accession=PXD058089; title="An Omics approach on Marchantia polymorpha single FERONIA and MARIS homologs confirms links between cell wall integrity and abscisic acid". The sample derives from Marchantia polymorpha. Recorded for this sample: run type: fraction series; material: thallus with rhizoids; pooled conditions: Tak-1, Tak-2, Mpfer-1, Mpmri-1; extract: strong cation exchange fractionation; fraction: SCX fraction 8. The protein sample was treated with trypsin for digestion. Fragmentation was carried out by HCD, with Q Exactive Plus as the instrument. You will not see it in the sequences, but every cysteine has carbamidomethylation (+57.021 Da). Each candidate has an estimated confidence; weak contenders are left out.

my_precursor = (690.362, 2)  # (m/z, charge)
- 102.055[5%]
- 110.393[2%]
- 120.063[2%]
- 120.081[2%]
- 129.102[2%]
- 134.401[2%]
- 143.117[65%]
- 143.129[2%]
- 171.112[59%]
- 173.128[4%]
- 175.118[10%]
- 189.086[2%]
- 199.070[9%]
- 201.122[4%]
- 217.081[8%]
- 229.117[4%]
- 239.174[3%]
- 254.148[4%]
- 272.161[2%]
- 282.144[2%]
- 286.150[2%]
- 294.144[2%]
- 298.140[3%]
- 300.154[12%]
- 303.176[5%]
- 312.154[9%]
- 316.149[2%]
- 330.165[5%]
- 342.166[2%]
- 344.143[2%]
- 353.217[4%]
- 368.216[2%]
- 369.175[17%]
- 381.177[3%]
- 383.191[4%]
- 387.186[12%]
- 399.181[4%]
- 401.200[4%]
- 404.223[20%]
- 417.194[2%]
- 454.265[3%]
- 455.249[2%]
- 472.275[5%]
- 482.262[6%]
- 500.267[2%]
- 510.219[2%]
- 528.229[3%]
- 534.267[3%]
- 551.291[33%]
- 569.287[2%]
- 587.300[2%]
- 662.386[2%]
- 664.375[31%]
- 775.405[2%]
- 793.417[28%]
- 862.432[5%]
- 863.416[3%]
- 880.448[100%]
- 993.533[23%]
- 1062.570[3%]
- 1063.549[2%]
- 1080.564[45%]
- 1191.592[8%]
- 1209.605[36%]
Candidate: AVESLSELFTQR, probability 99%
Modifications: none
Chemical formula: C60H98N16O21
Backbone bonds with an ion: 10 of 11
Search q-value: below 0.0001
Taxon: Marchantia polymorpha
Order not fixed by the main ion series: A1-V2
Fragment matches: 175.118 is y1 +R; 303.176 is y2 +Q; 404.223 is y3 +T; 551.291 is y4 +F; 664.375 is y5 +L; 793.417 is y6 +E; 880.448 is y7 +S; 993.533 is y8 +L; 1080.564 is y9 +S; 1209.605 is y10 +E; 171.112 is b2 +AV; 300.154 is b3 +E; 387.186 is b4 +S; 500.267 is b5 +L; 587.300 is b6 +S; 286.150 is y2-NH3; 534.267 is y4-NH3; 775.405 is y6-H2O; 862.432 is y7-H2O; 863.416 is y7-NH3; 1191.592 is y10-H2O; 282.144 is b3-H2O; 369.175 is b4-H2O; 482.262 is b5-H2O; 569.287 is b6-H2O; 143.117 is a2; 272.161 is a3; 472.275 is a5; 173.128 is SL-CO internal; 189.086 is ES-CO internal; 199.070 is ES-H2O internal; 201.122 is SL internal; 217.081 is ES internal; 229.117 is VE internal; 298.140 is VES-H2O internal; 312.154 is ESL-H2O internal; 316.149 is VES internal; 330.165 is ESL internal; 417.194 is ESLS internal; 102.055 is immonium E; 120.081 is immonium F